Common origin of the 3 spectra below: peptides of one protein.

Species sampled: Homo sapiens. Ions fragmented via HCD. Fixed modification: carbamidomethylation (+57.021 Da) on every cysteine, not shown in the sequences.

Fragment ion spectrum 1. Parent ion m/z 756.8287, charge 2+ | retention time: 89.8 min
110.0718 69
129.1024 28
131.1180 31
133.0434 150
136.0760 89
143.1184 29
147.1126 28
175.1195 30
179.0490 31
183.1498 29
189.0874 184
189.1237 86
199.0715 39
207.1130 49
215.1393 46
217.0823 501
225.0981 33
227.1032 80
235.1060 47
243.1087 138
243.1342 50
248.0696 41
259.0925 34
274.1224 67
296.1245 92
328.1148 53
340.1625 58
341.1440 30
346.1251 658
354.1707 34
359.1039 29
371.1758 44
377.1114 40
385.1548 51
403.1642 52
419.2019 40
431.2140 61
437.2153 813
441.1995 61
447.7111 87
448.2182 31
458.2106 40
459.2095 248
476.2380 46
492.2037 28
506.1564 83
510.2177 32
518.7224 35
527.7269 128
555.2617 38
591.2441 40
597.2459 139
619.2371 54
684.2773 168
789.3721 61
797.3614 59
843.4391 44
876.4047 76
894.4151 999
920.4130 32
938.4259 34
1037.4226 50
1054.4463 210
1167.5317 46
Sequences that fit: {"SEELCPLSCPPHS": "99%"}
Interpreted peaks: y2+ +HS (243.1087), y3+ +P (340.1625), y4+ +P (437.2153), y5+ +C (597.2459), y6+ +S (684.2773), y7+ +L (797.3614), y8+ +P (894.4151), y8++ (447.7111), y9+ +C (1054.4463), y9++ (527.7269), y10+ +L (1167.5317), b2+ +SE (217.0823), b3+ +E (346.1251), b4+ +L (459.2095), b5+ +C (619.2371), y2-H2O+ (225.0981), y4-H2O+ (419.2019), y8-H2O+ (876.4047), y9-H2O++ (518.7224), b2-H2O+ (199.0715), b3-H2O+ (328.1148), b4-H2O+ (441.1995), a2+ (189.0874), a4+ (431.2140), a5+ (591.2441), internal EL-CO (215.1393), internal EL (243.1342), internal SC (248.0696), internal EE (259.0925), internal LC (274.1224), internal LCP (371.1758), internal ELC-H2O (385.1548), internal ELC (403.1642), internal CPLS (458.2106), internal CPPH (492.2037), internal PLSCP (555.2617), imm. H (110.0718), imm. C(cam) (133.0434)

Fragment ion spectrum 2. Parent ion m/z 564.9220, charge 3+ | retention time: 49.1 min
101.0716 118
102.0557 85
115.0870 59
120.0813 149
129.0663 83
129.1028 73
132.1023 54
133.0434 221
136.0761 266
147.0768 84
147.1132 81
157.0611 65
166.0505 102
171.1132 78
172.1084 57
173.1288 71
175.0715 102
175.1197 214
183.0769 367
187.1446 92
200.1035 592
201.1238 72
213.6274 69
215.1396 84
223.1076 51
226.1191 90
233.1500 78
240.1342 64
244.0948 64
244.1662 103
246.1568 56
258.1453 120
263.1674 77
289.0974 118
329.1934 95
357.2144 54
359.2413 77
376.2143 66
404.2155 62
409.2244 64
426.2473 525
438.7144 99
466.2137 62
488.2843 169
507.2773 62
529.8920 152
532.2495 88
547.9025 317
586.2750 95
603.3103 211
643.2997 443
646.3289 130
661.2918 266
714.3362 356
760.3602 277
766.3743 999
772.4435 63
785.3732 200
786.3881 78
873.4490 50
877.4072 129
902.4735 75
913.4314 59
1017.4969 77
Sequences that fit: {"SSSSGLTCQAAGCPPGR": "99%"}
Interpreted peaks: y1+ +R (175.1197), y3+ +PG (329.1934), y4+ +P (426.2473), y4++ (213.6274), y5+ +C (586.2750), y6+ +G (643.2997), y7+ +A (714.3362), y8+ +A (785.3732), y9+ +Q (913.4314), b2+ +SS (175.0715), y4-NH3+ (409.2244), b2-H2O+ (157.0611), b3-H2O+ (244.0948), a2+ (147.0768), internal AAG (200.1035), internal SGL-H2O (240.1342), internal SGL (258.1453), internal AGC (289.0974), imm. Q (101.0716), imm. C(cam) (133.0434)

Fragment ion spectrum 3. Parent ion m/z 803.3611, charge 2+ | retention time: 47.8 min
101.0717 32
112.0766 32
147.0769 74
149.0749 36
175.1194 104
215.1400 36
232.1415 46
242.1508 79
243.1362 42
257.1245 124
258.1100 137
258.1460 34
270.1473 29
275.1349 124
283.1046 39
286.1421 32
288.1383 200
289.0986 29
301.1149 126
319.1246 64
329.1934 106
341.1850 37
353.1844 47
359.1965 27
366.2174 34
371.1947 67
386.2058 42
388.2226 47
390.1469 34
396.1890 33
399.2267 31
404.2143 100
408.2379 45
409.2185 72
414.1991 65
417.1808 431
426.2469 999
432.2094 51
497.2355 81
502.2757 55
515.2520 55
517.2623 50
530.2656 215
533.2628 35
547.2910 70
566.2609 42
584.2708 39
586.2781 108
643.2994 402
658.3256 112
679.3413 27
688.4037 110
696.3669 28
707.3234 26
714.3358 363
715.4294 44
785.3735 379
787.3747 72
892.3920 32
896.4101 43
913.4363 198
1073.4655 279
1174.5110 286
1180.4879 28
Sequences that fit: {"SSSGLTCQAAGCPPGR": "99%"}
Interpreted peaks: y1+ +R (175.1194), y2+ +G (232.1415), y3+ +P (329.1934), y4+ +P (426.2469), y5+ +C (586.2781), y6+ +G (643.2994), y7+ +A (714.3358), y8+ +A (785.3735), y9+ +Q (913.4363), y10+ +C (1073.4655), y11+ +T (1174.5110), b4+ (319.1246), b5+ +L (432.2094), b6+ +T (533.2628), b9+ +CQA (892.3920), y4-H2O+ (408.2379), y4-NH3+ (409.2185), y9-NH3+ (896.4101), y14-H2O++ (707.3234), b4-H2O+ (301.1149), b5-H2O+ (414.1991), b6-H2O+ (515.2520), a2+ (147.0769), a5+ (404.2143), internal LT (215.1400), internal SGL (258.1460), internal CQ (289.0986), internal TCQ (390.1469), imm. Q (101.0717)

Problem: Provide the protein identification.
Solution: IgGFc-binding protein (FCGBP, Q9Y6R7).